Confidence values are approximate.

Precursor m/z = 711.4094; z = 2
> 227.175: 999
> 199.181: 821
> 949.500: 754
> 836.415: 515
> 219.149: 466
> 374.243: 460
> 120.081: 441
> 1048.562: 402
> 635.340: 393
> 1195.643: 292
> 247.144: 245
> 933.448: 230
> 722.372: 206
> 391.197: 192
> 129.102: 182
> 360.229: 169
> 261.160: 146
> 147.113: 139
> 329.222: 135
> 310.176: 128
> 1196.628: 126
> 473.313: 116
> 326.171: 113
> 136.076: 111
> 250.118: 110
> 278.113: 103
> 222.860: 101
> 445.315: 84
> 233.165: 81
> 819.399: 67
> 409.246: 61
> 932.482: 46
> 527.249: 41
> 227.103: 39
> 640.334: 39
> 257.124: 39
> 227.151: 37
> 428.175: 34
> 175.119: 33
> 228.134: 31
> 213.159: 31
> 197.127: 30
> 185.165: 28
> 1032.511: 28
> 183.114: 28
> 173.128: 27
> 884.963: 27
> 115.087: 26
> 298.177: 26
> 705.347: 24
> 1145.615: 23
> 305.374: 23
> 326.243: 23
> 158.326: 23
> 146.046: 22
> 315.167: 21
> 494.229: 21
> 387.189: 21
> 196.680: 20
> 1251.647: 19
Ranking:
1. ILFVINSPEVYK [very likely]
Precursor mass error: +5.4 ppm | Matched intensity: 82% | Bond coverage: 9 of 11 | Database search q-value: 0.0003 | Measured neutral mass: 1420.804 Da | Peptide ends: one end was not made by the enzyme | Order taken from the database: P8-E9
Peak assignments: {"imm(F)": 120.081, "y1-H2O": 129.102, "imm(Y)": 136.076, "y1": 147.113, "internal VI-CO": 185.165, "a2": 199.181, "internal VI": 213.159, "internal FV-CO": 219.149, "internal PE": 227.103, "b2": 227.175, "internal IN": 228.134, "internal LF-CO": 233.165, "internal FV": 247.144, "internal LF": 261.160, "y2": 310.176, "internal INS": 315.167, "internal PEV": 326.171, "internal LFV": 360.229, "b3": 374.243, "y3": 409.246, "internal NSPE": 428.175, "a4": 445.315, "b4": 473.313, "y5": 635.340, "y6-NH3": 705.347, "y6": 722.372, "y7": 836.415, "y8": 949.500, "y9": 1048.562, "y10": 1195.643}

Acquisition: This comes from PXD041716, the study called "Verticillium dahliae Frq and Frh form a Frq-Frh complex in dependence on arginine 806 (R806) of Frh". The material is from Verticillium dahliae JR2. Experimental condition: strain: JR2; material: mycelium; medium: simulated xylem medium; time: 2 days; extract: GFP pull-down eluate. Protease used: trypsin. Note that the instrument was Q Exactive HF. Fragments with a clear isotope pattern were recalculated as singly charged ions.